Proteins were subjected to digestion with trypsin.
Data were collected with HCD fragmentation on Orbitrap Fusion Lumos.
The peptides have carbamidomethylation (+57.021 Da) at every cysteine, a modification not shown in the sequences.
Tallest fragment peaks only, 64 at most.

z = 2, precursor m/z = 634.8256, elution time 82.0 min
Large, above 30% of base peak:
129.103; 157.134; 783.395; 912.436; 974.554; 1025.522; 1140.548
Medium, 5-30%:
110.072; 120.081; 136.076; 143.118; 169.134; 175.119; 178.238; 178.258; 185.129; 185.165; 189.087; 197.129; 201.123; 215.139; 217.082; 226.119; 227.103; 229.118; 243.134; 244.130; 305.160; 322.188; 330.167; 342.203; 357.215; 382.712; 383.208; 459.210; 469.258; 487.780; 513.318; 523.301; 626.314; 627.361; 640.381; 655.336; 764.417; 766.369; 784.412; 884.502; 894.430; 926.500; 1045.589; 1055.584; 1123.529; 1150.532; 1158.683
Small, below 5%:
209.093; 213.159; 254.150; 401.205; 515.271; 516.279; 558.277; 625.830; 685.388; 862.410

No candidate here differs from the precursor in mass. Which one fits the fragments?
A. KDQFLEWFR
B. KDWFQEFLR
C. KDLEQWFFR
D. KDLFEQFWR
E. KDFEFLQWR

(C)
The b and y ion matches total 5 for A, 4 for B, 10 for C, 6 for D and 4 for E.

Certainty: 99%
Ions assigned:
| m/z | ion |
|---|---|
| 175.119 | y(1) +R |
| 322.188 | y(2) +F |
| 469.258 | y(3) +F |
| 655.336 | y(4) +W |
| 783.395 | y(5) +Q |
| 912.436 | y(6) +E |
| 1025.522 | y(7) +L |
| 1140.548 | y(8) +D |
| 244.130 | b(2) +KD |
| 357.215 | b(3) +L |
| 305.160 | y(2)-NH3 |
| 766.369 | y(5)-NH3 |
| 894.430 | y(6)-H2O |
| 1123.529 | y(8)-NH3 |
| 226.119 | b(2)-H2O |
| 227.103 | b(2)-NH3 |
| 626.314 | precursor-NH3++ |
| 201.123 | DL-CO internal |
| 215.139 | LE-CO internal |
| 229.118 | DL internal |
| 243.134 | LE internal |
| 120.081 | imm(F) |
Likely also present: AISELEVLAPLHNGPALR, charge 3, m/z 634.03; its peaks: b(2) 185.129, b(4) 401.205, y(5) 513.318, y(6) 627.361, y(7) 764.417, y(9) 974.554, y(10) 1045.589, y(11) 1158.683